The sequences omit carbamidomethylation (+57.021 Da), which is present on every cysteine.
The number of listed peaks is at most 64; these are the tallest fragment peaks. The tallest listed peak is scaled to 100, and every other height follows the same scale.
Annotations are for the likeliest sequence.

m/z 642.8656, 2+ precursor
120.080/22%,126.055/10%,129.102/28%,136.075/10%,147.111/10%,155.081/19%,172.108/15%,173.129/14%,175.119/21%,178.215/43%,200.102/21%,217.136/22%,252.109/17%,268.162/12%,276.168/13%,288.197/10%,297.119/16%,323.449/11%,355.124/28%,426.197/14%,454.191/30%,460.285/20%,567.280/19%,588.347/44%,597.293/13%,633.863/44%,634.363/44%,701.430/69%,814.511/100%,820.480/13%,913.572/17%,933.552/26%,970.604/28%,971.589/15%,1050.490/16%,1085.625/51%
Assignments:
y1 175.119
y2 276.168
y4 460.285
y5 588.347
y6 701.430
y7 814.511
y8 913.572
y9 970.604
y10 1085.625
b2 200.102
b3-H2O 297.119
b4-NH3 355.124
b5-NH3 454.191
b6-NH3 567.280
a2 172.108
precursor-H2O^2 633.863
precursor-NH3^2 634.363
Peptide candidates: {"QADGVLLQAITR": 0.99}
Modified residues: none
Formula: C55H97N17O18
Mass error: -2.4 ppm
Bonds covered: 9 of 11
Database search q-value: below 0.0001
Taxon: Homo sapiens
Measured neutral mass: 1283.717 Da

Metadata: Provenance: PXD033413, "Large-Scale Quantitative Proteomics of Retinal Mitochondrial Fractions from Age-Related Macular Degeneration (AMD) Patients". Biological source: Homo sapiens. Sample details: material: retinal pigment epithelium, organelle-enriched fraction; clinical group: no AMD (Minnesota Grading System stage 1). Proteins were digested with trypsin. Measured on Orbitrap Fusion Lumos.